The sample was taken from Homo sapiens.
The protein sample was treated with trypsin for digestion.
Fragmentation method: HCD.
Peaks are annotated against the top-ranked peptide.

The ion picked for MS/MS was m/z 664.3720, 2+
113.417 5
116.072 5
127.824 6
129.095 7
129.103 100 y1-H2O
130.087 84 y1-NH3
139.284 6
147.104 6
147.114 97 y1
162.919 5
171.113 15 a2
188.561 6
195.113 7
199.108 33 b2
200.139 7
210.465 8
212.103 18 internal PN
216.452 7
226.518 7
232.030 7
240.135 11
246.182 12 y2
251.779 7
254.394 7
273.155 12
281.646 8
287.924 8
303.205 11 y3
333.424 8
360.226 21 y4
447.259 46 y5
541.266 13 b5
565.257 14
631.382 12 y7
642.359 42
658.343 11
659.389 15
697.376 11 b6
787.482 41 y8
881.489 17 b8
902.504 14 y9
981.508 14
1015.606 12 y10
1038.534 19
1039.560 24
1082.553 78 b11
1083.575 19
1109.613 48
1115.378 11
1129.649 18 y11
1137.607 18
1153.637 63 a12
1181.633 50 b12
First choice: TPNIDRLASGGVK (confidence 0.99)
Modified residues: none; Molecular formula: C56H98N18O19; Monoisotopic mass: 1326.7256 Da; Precursor error: +2.9 ppm